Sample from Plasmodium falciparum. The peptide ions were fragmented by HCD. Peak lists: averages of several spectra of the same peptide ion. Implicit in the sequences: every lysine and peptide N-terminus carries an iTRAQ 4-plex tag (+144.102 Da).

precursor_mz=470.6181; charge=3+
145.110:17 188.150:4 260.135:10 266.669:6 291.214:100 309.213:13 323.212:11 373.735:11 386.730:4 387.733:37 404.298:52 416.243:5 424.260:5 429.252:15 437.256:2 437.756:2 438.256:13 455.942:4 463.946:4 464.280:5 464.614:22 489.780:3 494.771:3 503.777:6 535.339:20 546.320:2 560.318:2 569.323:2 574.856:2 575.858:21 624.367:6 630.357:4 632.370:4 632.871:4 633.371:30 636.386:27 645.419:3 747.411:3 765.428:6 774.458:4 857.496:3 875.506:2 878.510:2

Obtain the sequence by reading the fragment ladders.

In neutral form, the 3+ precursor at m/z 470.6181 has a mass of 1408.832 Da.

y series | from C-terminus | start H2O + H+ (19.018):
y1 291.214: +272.196 = K(+144.10)
y2 404.298: +113.084 = L/I
y3 535.339: +131.041 = M
y4 636.386: +101.047 = T
y5 765.428: +129.042 = E
y6 878.510: +113.082 = L/I
Subtract the last y ion from the whole peptide (MH+): 531.33 = a gap (could be D + K(+144.10), after taking off the terminal +144.10, in either order)

Reading the b ions from the N-terminus, with a proton (1.007) as the start:
b1 260.135: +259.128 = D with the terminal +144.10
b3 645.419: +385.284 = a gap (could be K(+144.10) + L/I, in either order)
b4 774.458: +129.039 = E
b5 875.506: +101.048 = T
MH+ less water exceeds the last b ion by 516.32, corresponding to an unread stretch

Given the precursor mass, the b ion at 260.135 and the y ion at 878.510 break bonds that are 272.20 apart: K(+144.10)

The assignment is DKLETMLK, and calculation gives its mass as 1408.833 Da. The masses do not tell L from I, so that choice is not read from the ladders.

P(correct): 0.99
Marked peaks: whole tag (145.110) | b1 (260.135) | b2^2+ (266.669) | y1 (291.214) | b3^2+ (323.212) | b4^2+ (387.733) | y2 (404.298) | b5-18^2+ (429.252) | b5^2+ (438.256) | prec-18^3+ (464.614) | b6-18^2+ (494.771) | b6^2+ (503.777) | y3 (535.339) | b7^2+ (560.318) | y7^2+ (575.858) | y4 (636.386) | b3 (645.419) | y5-18 (747.411) | y5 (765.428) | b4 (774.458) | b5-18 (857.496) | b5 (875.506) | y6 (878.510)